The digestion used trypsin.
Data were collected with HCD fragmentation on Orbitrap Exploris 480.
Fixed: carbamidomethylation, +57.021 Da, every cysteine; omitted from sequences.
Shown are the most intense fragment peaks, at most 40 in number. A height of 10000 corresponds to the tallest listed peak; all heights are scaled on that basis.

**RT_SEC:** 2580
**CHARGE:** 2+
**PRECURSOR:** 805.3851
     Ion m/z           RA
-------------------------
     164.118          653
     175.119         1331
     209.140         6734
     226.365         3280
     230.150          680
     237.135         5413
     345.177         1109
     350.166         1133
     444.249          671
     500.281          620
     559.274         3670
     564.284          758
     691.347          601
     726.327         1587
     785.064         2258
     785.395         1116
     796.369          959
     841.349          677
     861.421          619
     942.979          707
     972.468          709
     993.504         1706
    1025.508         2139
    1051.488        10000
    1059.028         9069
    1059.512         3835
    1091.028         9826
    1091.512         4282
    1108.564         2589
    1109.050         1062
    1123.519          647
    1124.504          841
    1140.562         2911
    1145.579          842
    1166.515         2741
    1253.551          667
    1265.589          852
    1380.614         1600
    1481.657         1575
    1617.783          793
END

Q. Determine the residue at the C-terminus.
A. Arginine (R)

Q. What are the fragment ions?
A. y1 at 175.119, b2 at 230.150, b3 at 345.177, b4 at 444.249, b5 at 559.274, y5 at 726.327, p-H2O++ at 796.369, y6 at 841.349, y8 at 1051.488, y9 at 1166.515, y10 at 1265.589, y11 at 1380.614, y12 at 1481.657

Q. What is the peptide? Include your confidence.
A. KTDVDPLDEVCYR 0.90

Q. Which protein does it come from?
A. DENN domain-containing protein 4C (DENND4C, Q5VZ89), residues 812 to 824.

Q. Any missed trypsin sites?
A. Uncut after K1; total 1.